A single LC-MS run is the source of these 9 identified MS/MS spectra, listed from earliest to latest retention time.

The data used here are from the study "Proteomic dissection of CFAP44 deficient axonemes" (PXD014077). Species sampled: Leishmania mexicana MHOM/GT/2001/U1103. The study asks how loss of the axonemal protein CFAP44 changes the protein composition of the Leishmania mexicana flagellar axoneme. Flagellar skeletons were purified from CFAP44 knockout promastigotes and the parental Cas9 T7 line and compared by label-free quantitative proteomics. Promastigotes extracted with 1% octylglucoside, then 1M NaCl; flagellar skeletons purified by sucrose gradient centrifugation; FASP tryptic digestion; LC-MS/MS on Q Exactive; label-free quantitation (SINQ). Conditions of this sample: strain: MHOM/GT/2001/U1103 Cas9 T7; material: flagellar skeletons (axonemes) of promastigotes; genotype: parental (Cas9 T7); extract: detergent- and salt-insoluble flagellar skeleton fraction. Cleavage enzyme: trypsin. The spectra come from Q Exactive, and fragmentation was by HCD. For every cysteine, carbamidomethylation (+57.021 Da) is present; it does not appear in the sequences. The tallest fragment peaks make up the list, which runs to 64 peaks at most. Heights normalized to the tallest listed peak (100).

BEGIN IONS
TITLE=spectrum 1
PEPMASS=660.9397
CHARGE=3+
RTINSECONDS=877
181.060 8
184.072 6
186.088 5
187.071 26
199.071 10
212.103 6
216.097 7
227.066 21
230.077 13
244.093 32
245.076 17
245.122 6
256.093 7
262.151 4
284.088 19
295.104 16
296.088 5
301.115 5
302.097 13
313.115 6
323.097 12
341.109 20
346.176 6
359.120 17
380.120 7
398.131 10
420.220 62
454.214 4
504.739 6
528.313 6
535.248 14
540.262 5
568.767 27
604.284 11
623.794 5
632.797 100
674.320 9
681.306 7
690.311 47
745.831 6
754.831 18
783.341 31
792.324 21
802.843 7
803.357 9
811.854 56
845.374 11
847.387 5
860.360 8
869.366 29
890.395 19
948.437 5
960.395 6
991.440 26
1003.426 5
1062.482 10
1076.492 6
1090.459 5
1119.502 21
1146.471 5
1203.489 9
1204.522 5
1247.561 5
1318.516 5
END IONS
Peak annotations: y2 +SR (262.151), y4 +SA (420.220), y5 +D (535.248), y6++ +R (346.176), y8++ +SE (454.214), y9++ +T (504.739), y10++ +A (540.262), y11++ +G (568.767), y12++ +A (604.284), y13++ +G (632.797), y14++ +D (690.311), y15++ +E (754.831), y16++ +G (783.341), y17++ +G (811.854), y18++ +D (869.366), b3 +GGE (244.093), b4 +D (359.120), y2-NH3 (245.122), y6-NH3 (674.320), y7-NH3 (803.357), y8-NH3 (890.395), y9-NH3 (991.440), y10-NH3 (1062.482), y11-NH3 (1119.502), y13-NH3 (1247.561), y13-H2O++ (623.794), y14-H2O++ (681.306), y15-H2O++ (745.831), y17-H2O++ (802.843), y18-H2O++ (860.360), b4-H2O (341.109), b5-H2O (398.131), a3 (216.097), internal GAG (186.088), internal GE (187.071), internal ED-H2O (227.066), internal DGG (230.077), internal ED (245.076), internal GED-H2O (284.088), internal DGAG (301.115), internal GED (302.097)
Assignment: GGEDGGEDGAGATSERDSASR (confident, 99%)
Backbone bonds with an ion: 15 of 20; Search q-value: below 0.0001

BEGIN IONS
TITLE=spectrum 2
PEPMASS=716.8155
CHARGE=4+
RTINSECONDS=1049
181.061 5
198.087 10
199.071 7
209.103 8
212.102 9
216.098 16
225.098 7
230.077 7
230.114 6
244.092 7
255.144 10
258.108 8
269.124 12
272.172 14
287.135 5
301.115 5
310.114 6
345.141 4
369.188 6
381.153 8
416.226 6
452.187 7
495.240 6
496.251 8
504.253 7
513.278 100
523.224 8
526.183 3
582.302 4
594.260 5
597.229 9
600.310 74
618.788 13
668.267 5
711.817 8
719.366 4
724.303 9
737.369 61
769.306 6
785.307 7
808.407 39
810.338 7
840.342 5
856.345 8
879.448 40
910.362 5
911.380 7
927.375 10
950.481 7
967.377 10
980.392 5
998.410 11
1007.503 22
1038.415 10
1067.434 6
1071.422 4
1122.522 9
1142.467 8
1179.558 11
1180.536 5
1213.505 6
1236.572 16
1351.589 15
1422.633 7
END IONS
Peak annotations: y2 +PR (272.172), y4 +GS (416.226), y5 +P (513.278), y6 +S (600.310), y7 +H (737.369), y7++ (369.188), y8 +A (808.407), y9 +A (879.448), y10 +A (950.481), y11 +G (1007.503), y11++ (504.253), y12 +D (1122.522), y13 +G (1179.558), y14 +G (1236.572), y14++ (618.788), y15 +D (1351.589), y16 +A (1422.633), y16++ (711.817), b3 +ASQ (287.135), b11 (1071.422), b12 +A (1142.467), b13 +A (1213.505), y2-NH3 (255.144), y5-NH3 (496.251), y6-H2O (582.302), y7-H2O (719.366), b3-H2O (269.124), internal SQ-H2O (198.087), internal AH (209.103), internal AAS-H2O (212.102), internal SQ (216.098), internal HS (225.098), internal DGG (230.077), internal AAS (230.114), internal GDA (244.092), internal DAA (258.108), internal ADGG (301.115), internal HGD (310.114), internal SAAD (345.141), internal AHGD (381.153)
Assignment: ASQSTSEAHGDAAASAADGGDGAAAHSPGSPR (confident, 99%)
Backbone bonds with an ion: 18 of 31; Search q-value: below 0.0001

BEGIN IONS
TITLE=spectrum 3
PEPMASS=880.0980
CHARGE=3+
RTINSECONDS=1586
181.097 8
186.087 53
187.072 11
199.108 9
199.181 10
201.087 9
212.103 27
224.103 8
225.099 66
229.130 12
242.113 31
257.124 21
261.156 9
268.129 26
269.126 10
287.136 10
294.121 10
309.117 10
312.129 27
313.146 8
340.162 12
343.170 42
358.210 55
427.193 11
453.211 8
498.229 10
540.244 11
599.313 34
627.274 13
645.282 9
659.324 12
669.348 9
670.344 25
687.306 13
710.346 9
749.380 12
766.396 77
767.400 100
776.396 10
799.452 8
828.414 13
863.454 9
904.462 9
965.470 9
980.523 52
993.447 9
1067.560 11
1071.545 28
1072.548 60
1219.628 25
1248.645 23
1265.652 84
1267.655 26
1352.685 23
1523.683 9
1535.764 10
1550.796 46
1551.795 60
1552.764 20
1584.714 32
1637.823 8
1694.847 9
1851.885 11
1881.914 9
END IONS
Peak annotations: y2 +NK (261.156), y3 +P (358.210), y6 +PGS (599.313), y9 +PRQ (980.523), y10 +S (1067.560), y12 +PT (1265.652), y13 +S (1352.685), y15 +PT (1550.796), y16 +S (1637.823), y17 +G (1694.847), b3 +GGA (186.087), b4 +A (257.124), b8 (645.282), y7-NH3 (710.346), y12-NH3 (1248.645), b5-H2O (340.162), b6-H2O (427.193), b7-H2O (498.229), b8-H2O (627.274), a4 (229.130), internal PT-H2O (181.097), internal GE (187.072), internal PT (199.108), internal AE (201.087), internal PN (212.103), internal GSP-H2O (224.103), internal GSP (242.113), internal PGSPN (453.211), y15 13C (1551.795)
Assignment: GGAATSAELGEGSPTSPTSPRQPGSPNK (probable, 90%)
Backbone bonds with an ion: 13 of 27; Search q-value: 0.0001
Probably co-isolated: SHSVEFPAHPPPHYR, charge 2, m/z 879.43; its peaks: b2 (225.099), b3 (312.129), b5 (540.244), y5 (669.348), b6 (687.306), y6 (766.396), y9 (1071.545)

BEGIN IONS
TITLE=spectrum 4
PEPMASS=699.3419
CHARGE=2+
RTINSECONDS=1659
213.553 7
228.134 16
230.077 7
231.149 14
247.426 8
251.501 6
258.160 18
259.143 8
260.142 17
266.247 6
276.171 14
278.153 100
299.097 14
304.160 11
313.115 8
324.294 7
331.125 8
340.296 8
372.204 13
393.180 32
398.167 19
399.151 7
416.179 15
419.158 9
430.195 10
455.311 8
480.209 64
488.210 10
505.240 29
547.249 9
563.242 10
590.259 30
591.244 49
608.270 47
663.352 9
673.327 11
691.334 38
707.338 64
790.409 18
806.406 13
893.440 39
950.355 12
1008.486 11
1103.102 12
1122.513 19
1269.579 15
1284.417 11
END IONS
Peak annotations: y2 +MK (278.153), y3 +D (393.180), y4 +S (480.209), y5 +Q (608.270), y6 +V (707.338), y7 +V (806.406), y8 +S (893.440), y10 +ND (1122.513), y11 +F (1269.579), b2 +KF (276.171), b4 +ND (505.240), b6 +SV (691.334), b7 +V (790.409), y2-H2O (260.142), y5-H2O (590.259), y5-NH3 (591.244), b2-H2O (258.160), b2-NH3 (259.143), b3-H2O (372.204), b4-NH3 (488.210), b6-H2O (673.327), internal VQ (228.134), internal ND (230.077), internal QSD-H2O (313.115), internal QSD (331.125), internal NDSV (416.179), internal VQSD (430.195)
Assignment: KFNDSVVQSDMK (confident, 99%)
Backbone bonds with an ion: 9 of 11; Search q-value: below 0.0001

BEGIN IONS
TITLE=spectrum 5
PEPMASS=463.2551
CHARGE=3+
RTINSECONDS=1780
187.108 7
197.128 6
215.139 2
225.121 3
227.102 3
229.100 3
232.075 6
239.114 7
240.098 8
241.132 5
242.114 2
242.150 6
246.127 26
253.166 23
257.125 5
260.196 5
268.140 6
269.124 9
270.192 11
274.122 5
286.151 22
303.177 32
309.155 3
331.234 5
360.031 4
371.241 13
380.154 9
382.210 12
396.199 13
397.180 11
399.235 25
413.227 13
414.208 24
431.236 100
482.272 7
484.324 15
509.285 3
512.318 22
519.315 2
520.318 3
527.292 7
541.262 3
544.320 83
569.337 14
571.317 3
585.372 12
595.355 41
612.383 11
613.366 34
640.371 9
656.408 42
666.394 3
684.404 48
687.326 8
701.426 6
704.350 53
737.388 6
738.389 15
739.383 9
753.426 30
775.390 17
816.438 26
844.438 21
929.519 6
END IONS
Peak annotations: y2 +QR (303.177), y3 +Q (431.236), y4 +I (544.320), y5 +C (704.350), y6 +A (775.390), b2 +IR (270.192), b3 +E (399.235), b4 +L (512.318), b5 +T (613.366), b6 +A (684.404), b7 +C (844.438), y2-NH3 (286.151), y3-H2O (413.227), y3-NH3 (414.208), y4-NH3 (527.292), y5-NH3 (687.326), b2-NH3 (253.166), b3-NH3 (382.210), b5-H2O (595.355), b6-H2O (666.394), a3 (371.241), a4 (484.324), a5 (585.372), a6 (656.408), a7 (816.438), internal LT-H2O (197.128), internal LT (215.139), internal AC (232.075), internal IQ (242.150), internal CI-CO (246.127), internal QQ (257.125), internal CI (274.122)
Assignment: IRELTACIQQR (confident, 99%)
Backbone bonds with an ion: 8 of 10; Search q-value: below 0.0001

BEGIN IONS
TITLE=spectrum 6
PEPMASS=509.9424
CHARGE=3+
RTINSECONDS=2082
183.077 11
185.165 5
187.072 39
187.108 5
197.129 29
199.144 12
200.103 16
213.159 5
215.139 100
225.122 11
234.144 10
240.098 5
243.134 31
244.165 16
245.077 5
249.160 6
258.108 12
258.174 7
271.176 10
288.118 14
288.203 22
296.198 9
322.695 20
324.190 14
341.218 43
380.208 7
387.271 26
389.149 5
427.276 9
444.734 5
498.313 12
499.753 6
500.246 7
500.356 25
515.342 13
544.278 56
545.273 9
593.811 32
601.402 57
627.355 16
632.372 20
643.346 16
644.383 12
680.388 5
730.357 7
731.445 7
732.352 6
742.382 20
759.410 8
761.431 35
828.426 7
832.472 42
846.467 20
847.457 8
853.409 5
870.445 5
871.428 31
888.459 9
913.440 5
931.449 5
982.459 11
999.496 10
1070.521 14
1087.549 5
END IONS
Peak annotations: y2 +LR (288.203), y4 +AR (515.342), y4++ (258.174), y5 +E (644.383), y5++ (322.695), y6 +D (759.410), y6++ (380.208), y7 +E (888.459), y7++ (444.734), y9 +AQ (1087.549), y9++ (544.278), y10++ +V (593.811), y11++ +V (643.346), b2 +EL (243.134), y2-NH3 (271.176), y3-NH3 (427.276), y4-NH3 (498.313), y5-NH3 (627.355), y6-NH3 (742.382), y7-H2O (870.445), y7-NH3 (871.428), y8-H2O++ (499.753), y8-NH3++ (500.246), y9-NH3 (1070.521), b2-H2O (225.122), b3-H2O (324.190), a2 (215.139), internal LV-CO (185.165), internal VV (199.144), internal AQ (200.103), internal LV (213.159), internal QE-H2O (240.098), internal ED (245.077), internal QE (258.108)
Assignment: ELVVAQEDEARLR (confident, 99%)
Backbone bonds with an ion: 8 of 12; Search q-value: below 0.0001

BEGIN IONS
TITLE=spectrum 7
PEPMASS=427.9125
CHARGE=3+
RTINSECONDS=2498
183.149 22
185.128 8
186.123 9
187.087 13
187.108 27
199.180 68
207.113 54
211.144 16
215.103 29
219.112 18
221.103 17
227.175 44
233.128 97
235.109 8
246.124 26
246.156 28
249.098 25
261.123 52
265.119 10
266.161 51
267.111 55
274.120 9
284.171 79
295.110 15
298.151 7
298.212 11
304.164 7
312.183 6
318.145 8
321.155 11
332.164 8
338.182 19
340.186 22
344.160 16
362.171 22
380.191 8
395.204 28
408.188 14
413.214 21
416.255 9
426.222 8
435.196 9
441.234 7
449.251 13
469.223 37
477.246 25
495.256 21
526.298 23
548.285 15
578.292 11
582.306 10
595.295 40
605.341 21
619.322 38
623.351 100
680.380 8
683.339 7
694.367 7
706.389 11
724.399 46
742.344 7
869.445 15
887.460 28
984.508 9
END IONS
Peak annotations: y2 +HK (284.171), y3 +E (413.214), y3++ (207.113), y4 +L (526.298), y5 +P (623.351), y6 +T (724.399), y7 +Y (887.460), y8 +P (984.508), b2 +IL (227.175), b3 +A (298.212), y2-H2O (266.161), y3-H2O (395.204), y5-H2O (605.341), y6-H2O (706.389), y7-H2O (869.445), a2 (199.180), internal PLE (340.186), internal PYT-H2O (344.160), internal PYT (362.171), internal LEH (380.191), internal TPLE (441.234), internal PLEH (477.246)
Assignment: ILAPYTPLEHK (confident, 99%)
Backbone bonds with an ion: 8 of 10; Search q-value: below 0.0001

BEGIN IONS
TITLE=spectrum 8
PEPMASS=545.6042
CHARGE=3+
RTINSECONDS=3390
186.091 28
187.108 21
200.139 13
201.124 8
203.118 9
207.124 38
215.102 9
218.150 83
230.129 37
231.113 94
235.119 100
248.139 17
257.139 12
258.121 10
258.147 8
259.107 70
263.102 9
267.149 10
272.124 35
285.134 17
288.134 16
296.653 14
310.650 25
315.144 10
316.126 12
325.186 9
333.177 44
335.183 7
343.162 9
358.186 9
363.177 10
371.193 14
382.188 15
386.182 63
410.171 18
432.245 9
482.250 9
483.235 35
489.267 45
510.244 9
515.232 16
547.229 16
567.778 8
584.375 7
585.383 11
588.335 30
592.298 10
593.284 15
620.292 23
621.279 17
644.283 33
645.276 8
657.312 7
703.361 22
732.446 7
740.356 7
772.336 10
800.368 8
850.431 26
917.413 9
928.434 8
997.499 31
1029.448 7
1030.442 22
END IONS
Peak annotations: y2 +AK (218.150), y3 +D (333.177), y4 +V (432.245), y5 +G (489.267), y6 +V (588.335), y7 +D (703.361), y8 +F (850.431), y9 +F (997.499), y10++ +H (567.778), y2-H2O (200.139), y2-NH3 (201.124), b2-H2O (258.121), b2-NH3 (259.107), b3-H2O (315.144), b3-NH3 (316.126), b4-H2O (386.182), b5-H2O (483.235), b6-H2O (620.292), b6-NH3 (621.279), b6-H2O++ (310.650), b9-H2O (1029.448), b9-NH3 (1030.442), b9-H2O++ (515.232), b11-H2O++ (593.284), a2 (248.139), internal DV-CO (187.108), internal PH-CO (207.124), internal DV (215.102), internal PH (235.119), internal HF-CO (257.139), internal FD (263.102), internal DVG (272.124), internal HF (285.134), internal GVDA (343.162), internal GAPH (363.177), internal DVGV (371.193), internal PHF (382.188), internal FFD (410.171), internal HFFD (547.229), internal PHFFD (644.283)
Assignment: QFGAPHFFDVGVDAK (confident, 99%)
Backbone bonds with an ion: 9 of 14; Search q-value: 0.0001

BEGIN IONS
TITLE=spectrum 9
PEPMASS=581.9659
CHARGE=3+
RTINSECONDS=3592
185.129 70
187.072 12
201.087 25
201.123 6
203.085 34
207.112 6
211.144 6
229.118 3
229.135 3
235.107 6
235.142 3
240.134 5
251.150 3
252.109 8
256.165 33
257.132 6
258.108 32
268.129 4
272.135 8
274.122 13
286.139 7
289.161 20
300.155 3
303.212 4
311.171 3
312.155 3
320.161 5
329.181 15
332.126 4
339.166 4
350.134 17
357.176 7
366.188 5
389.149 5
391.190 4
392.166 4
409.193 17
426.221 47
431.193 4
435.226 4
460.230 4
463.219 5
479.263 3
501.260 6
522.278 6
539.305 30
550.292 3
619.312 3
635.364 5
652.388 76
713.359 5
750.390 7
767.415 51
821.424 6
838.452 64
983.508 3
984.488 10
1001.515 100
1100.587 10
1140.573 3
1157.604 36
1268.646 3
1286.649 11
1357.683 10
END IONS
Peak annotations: y2 +NR (289.161), y3 +H (426.221), y4 +I (539.305), y5 +L (652.388), y6 +D (767.415), y7 +A (838.452), y8 +Y (1001.515), y8++ (501.260), y9 +V (1100.587), y10 +G (1157.604), y11 +E (1286.649), y12 +A (1357.683), b2 +AL (185.129), b3 +A (256.165), y2-NH3 (272.135), y3-NH3 (409.193), y4-NH3 (522.278), y5-NH3 (635.364), y6-NH3 (750.390), y7-NH3 (821.424), y8-H2O (983.508), y8-NH3 (984.488), y10-NH3 (1140.573), y11-H2O (1268.646), internal EG (187.072), internal AE (201.087), internal DL-CO (201.123), internal AM (203.085), internal YA-CO (207.112), internal DL (229.118), internal YA (235.107), internal IH (251.150), internal HN (252.109), internal AEG (258.108), internal EGV-H2O (268.129), internal AMA (274.122), internal EGV (286.139), internal ADL (300.155), internal GVY (320.161), internal MAE (332.126), internal YAD (350.134), internal AEGV (357.176), internal MAEG (389.149), internal YADL (463.219), internal DLIH (479.263)
Assignment: ALAMAEGVYADLIHNR (confident, 99%)
Backbone bonds with an ion: 13 of 15; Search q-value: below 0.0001